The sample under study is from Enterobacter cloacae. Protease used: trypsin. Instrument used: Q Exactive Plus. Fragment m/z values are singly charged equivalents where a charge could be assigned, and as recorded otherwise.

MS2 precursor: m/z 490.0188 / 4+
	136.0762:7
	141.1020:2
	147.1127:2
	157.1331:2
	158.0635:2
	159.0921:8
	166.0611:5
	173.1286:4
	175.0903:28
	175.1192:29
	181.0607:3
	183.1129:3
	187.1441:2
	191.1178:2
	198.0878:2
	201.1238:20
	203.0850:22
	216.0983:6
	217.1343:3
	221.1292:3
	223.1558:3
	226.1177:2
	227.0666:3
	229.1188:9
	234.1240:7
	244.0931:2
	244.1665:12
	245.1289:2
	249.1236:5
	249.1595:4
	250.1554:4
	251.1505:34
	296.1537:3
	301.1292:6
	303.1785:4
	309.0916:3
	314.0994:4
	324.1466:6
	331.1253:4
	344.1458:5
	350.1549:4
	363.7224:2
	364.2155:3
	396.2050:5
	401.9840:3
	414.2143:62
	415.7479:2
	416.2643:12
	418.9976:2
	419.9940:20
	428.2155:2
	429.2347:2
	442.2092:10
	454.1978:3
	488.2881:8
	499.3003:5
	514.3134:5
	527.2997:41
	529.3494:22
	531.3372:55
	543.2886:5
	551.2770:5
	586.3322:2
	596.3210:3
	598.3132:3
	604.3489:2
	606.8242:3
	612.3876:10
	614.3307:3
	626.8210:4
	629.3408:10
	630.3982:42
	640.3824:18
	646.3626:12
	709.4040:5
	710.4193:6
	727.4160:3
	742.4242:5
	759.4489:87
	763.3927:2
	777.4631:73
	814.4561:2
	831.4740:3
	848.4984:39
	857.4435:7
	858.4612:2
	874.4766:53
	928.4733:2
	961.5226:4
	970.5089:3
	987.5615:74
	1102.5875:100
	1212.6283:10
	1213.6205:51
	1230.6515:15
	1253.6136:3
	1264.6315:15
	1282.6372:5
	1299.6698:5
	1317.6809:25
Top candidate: LHYLLSQDLDIDSIRR
Estimated confidence: almost certain
Close rivals: none
Modifications: none
Theoretical neutral mass: 1956.0429 Da
Cleavages seen: 12 of 15
From protein: L-asparaginase 1 (TUM16652_01430, A0ABD0BNK3)
Protein positions: 339-354
Measured neutral mass: 1956.046 Da
Fragment annotation: 136.0762: Imm-Y | 173.1286: internal LS-CO | 175.1192: y1+ | 183.1129: internal LS-H2O | 198.0878: internal SQ-H2O | 201.1238: internal LS | 216.0983: internal SQ | 223.1558: a2+ | 229.1188: internal DL | 244.0931: internal QD | 251.1505: b2+ | 301.1292: internal HY | 331.1253: internal SQD | 344.1458: internal DLD | 364.2155: b6++ | 396.2050: b3-H2O+ | 414.2143: b3+ | 429.2347: internal IDSI | 499.3003: a4+ | 514.3134: y4-NH3+ | 527.2997: b4+ | 531.3372: y4+ | 543.2886: y9-NH3++ | 606.8242: y10-H2O++ | 612.3876: a5+ | 629.3408: y5-NH3+ | 640.3824: b5+ | 646.3626: y5+ | 709.4040: b6-H2O+ | 727.4160: b6+ | 742.4242: y6-NH3+ | 759.4489: y6+ | 857.4435: y7-NH3+ | 874.4766: y7+ | 970.5089: b8+ | 987.5615: y8+ | 1102.5875: y9+ | 1212.6283: y10-H2O+ | 1213.6205: y10-NH3+ | 1230.6515: y10+ | 1299.6698: y11-H2O+ | 1317.6809: y11+